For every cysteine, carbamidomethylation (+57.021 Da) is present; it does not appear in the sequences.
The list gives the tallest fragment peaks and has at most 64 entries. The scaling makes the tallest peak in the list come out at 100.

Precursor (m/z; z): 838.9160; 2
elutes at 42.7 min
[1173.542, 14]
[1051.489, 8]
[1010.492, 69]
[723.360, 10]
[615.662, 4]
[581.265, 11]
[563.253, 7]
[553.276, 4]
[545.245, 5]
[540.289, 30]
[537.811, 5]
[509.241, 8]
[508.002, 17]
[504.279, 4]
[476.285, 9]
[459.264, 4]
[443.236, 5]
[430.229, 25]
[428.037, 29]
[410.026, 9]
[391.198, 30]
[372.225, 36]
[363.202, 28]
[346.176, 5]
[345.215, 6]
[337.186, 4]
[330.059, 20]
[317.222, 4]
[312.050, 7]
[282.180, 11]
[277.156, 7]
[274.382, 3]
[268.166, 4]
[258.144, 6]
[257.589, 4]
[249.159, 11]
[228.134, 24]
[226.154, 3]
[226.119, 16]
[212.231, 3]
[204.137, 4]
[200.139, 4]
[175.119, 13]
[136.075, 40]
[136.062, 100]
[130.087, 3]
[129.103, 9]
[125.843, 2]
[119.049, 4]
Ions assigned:
ion	m/z
y2+	204.137
y4+	430.229
y10+	1010.492
y11+	1173.542
b3+	228.134
b4+	391.198
b5+	504.279
y1-H2O+	129.103
y1-NH3+	130.087
a3+	200.139
a4+	363.202
a5+	476.285
int. PSTASH	581.265
imm. Y	136.075
Rank 1: GGIYLYPSTASHPEGK
Chance of being right: 90%
Modified residues: none
Error: -1.9 ppm
Cleavages seen: 6 of 15
Neutral mass: 1675.817 Da
Stretches of unproven order: G1-I3, P7-H12, P13-E14, G15-K16

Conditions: Digested with trypsin.